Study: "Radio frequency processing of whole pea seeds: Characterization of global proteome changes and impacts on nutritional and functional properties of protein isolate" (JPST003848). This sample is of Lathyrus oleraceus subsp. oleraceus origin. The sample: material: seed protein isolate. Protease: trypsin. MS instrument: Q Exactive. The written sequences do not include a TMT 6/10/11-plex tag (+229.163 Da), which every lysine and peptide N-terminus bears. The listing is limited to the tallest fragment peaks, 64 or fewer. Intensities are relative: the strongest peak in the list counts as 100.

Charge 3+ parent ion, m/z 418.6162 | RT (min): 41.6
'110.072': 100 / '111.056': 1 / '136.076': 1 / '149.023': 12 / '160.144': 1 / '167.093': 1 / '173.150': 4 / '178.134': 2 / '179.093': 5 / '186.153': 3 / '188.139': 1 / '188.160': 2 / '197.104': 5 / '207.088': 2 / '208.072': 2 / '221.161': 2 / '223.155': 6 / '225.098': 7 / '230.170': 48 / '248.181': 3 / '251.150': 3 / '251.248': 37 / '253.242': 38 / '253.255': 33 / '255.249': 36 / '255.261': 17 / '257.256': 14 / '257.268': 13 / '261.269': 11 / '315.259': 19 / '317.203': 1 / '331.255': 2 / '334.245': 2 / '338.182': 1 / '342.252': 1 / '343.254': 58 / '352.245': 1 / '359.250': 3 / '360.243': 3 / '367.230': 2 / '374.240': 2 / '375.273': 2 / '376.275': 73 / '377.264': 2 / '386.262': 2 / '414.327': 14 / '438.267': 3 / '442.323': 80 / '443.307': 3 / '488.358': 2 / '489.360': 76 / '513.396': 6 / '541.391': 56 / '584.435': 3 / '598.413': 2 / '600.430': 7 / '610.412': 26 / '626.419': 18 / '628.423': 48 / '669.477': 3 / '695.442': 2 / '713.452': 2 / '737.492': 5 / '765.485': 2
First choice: LVVSHLK
Reliability: high
Monoisotopic mass: 1252.8273 Da | Mass error: -0.4 ppm | Bonds covered: 6 of 6 | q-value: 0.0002 | Protein: Glycosyltransferase (KIW84_024100, A0A9D4YFM0) | Protein positions: 406-412 | Measured neutral mass: 1252.827 Da | Residues whose order the peaks leave open: none
Assignments:
  110.072 immonium H
  197.104 internal SH-28
  207.088 internal SH-18
  223.155 internal HL-28
  225.098 internal SH
  230.170 tag ion
  251.150 internal HL
  315.259 a1
  338.182 internal SHL
  343.254 b1
  359.250 y1-17
  374.240 b5-18^2
  376.275 y1
  414.327 a2
  442.323 b2
  489.360 y2
  513.396 a3
  541.391 b3
  600.430 a4
  610.412 b4-18
  626.419 y3
  628.423 b4
  695.442 y4-18
  713.452 y4
  737.492 a5
  765.485 b5